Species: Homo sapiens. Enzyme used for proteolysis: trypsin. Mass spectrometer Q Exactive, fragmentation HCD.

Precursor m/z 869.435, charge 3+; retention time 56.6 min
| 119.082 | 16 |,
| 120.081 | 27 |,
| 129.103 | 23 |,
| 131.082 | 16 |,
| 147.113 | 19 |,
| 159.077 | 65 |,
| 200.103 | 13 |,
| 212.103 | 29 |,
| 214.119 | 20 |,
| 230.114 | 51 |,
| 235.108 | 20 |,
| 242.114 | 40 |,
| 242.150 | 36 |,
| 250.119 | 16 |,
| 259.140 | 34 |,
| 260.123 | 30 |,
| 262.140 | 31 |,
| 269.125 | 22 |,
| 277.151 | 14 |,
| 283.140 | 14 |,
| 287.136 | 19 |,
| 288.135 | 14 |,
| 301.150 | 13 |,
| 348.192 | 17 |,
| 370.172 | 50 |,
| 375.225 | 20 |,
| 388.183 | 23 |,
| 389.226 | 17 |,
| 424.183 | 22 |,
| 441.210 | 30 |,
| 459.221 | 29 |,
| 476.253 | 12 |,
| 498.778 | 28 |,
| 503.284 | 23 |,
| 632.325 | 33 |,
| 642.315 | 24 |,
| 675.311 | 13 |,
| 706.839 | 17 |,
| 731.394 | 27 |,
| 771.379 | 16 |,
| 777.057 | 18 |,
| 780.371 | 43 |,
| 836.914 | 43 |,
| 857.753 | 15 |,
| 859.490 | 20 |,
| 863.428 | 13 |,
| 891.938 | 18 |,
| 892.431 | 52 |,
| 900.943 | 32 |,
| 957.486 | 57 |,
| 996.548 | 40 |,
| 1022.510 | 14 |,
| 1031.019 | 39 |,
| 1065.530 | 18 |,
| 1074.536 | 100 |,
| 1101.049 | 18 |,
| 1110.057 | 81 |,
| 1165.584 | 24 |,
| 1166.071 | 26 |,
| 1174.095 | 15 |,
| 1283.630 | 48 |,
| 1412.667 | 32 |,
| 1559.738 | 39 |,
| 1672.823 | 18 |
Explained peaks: 147.113 is y1 +K | 262.140 is y2 +D | 375.225 is y3 +L | 503.284 is y4 +Q | 632.325 is y5 +E | 731.394 is y6 +V | 859.490 is y7 +K | 996.548 is y8 +H | 498.778 is y8^2 | 1283.630 is y11 +GDD | 642.315 is y11^2 | 1412.667 is y12 +E | 706.839 is y12^2 | 1559.738 is y13 +F | 780.371 is y13^2 | 1672.823 is y14 +L | 836.914 is y14^2 | 900.943 is y15^2 +Q | 957.486 is y16^2 +L | 1031.019 is y17^2 +F | 1074.536 is y18^2 +S | 1110.057 is y19^2 +A | 1174.095 is y20^2 +Q | 159.077 is b2 +TG | 260.123 is b3 +T | 388.183 is b4 +Q | 459.221 is b5 +A | 129.103 is y1-18 | 891.938 is y15-18^2 | 892.431 is y15-17^2 | 1022.510 is y17-17^2 | 1065.530 is y18-18^2 | 1101.049 is y19-18^2 | 242.114 is b3-18 | 370.172 is b4-18 | 441.210 is b5-18 | 675.311 is b7-18 | 131.082 is a2 | 863.428 is p-18^3 | 200.103 is internal-QA | 212.103 is internal-TQ-18 | 230.114 is internal-TQ | 235.108 is internal-SF | 242.150 is internal-LQ | 269.125 is internal-GTQ-18 | 283.140 is internal-TQA-18 | 287.136 is internal-GTQ | 301.150 is internal-TQA | 348.192 is internal-SFL | 476.253 is internal-SFLQ | 120.081 is Imm-F
First choice: TGTQASFLQLFEGDDHKVEQLDK (high)
Modified residues: none | Molecular formula: C114H176N30O40 | Theoretical neutral mass: 2605.2660 Da | Explained intensity: 86% | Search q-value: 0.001 | Source protein: Adenylosuccinate lyase (ADSL, P30566) | Position in protein: 202-224 | Species: Homo sapiens | Observed mass: 2605.283 Da